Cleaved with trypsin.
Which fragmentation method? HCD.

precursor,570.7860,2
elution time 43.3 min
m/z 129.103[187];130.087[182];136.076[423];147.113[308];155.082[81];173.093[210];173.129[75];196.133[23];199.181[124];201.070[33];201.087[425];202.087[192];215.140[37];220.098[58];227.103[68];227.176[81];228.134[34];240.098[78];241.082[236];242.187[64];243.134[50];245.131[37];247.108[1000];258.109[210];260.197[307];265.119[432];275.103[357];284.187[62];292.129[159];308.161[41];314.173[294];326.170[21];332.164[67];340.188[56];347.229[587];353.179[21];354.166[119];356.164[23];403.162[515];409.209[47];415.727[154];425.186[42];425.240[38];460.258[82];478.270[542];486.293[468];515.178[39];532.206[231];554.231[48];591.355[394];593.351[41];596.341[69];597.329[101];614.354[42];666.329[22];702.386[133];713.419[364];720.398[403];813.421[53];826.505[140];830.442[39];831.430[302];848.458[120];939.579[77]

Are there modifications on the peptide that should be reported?
No, there is none to report.

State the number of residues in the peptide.
Residues: 9.

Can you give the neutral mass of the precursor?
The m/z less the proton mass (1.00728), all multiplied by 2, is 1139.557 Da.

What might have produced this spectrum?
* EYQELMSLK	confident, 99%

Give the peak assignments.
- y1-H2O, 129.103
- y1-NH3, 130.087
- imm(Y), 136.076
- y1, 147.113
- int EL-CO, 215.140
- int QE-H2O, 240.098
- y2-H2O, 242.187
- int EL, 243.134
- int LM, 245.131
- int QE, 258.109
- y2, 260.197
- a2, 265.119
- b2-H2O, 275.103
- int YQ, 292.129
- int LMS, 332.164
- y3, 347.229
- b3-H2O, 403.162
- y7-H2O++, 415.727
- y4-H2O, 460.258
- y4, 478.270
- b4-H2O, 532.206
- y5, 591.355
- y6-H2O, 702.386
- y6, 720.398
- y7-H2O, 830.442
- y7-NH3, 831.430
- y7, 848.458

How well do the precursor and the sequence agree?
Using the theoretical m/z of 570.7839, one obtains an error of +3.7 ppm.

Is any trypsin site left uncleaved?
No, none.

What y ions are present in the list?
y1, y2, y3, y4, y5, y6 and y7.

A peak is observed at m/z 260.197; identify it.
Identity of m/z 260.197: y2 - the last 2 residues (LK), charge 1+.